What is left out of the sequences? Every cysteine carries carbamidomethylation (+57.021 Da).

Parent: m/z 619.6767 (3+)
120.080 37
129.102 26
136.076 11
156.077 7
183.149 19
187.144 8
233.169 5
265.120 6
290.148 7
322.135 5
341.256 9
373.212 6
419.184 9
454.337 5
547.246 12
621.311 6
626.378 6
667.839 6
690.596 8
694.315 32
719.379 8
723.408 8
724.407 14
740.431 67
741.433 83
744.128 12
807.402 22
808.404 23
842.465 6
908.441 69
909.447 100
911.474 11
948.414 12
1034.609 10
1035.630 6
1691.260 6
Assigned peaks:
* 290.15 = y2 +RD
* 419.18 = y3 +E
* 547.25 = y4 +Q
* 694.32 = y5 +F
* 807.40 = y6 +I
* 908.44 = y7 +T
* 341.26 = b3 +KLV
* 454.34 = b4 +I
* 265.12 = y4-H2O²⁺
* 120.08 = immonium F
Assignment: KLVINGNPITIFQERD
Posterior probability: 99%
Other possibilities: -
Modifications: none; Formula: C83H137N23O25; Error: -3.9 ppm; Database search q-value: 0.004; From protein: Glyceraldehyde-3-phosphate dehydrogenase (GAPDH, P04406); Protein positions: 66-81; Observed mass: 1856.008 Da; Cleavage: one end was not made by the enzyme

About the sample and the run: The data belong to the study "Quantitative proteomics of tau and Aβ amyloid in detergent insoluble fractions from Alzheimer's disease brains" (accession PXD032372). The sample comes from Homo sapiens. Experimental condition: material: frontal cortex; clinical group: Alzheimer's disease. The peptides come from proteins digested with Lys-N. Spectra were acquired by HCD fragmentation; the instrument was Orbitrap Eclipse.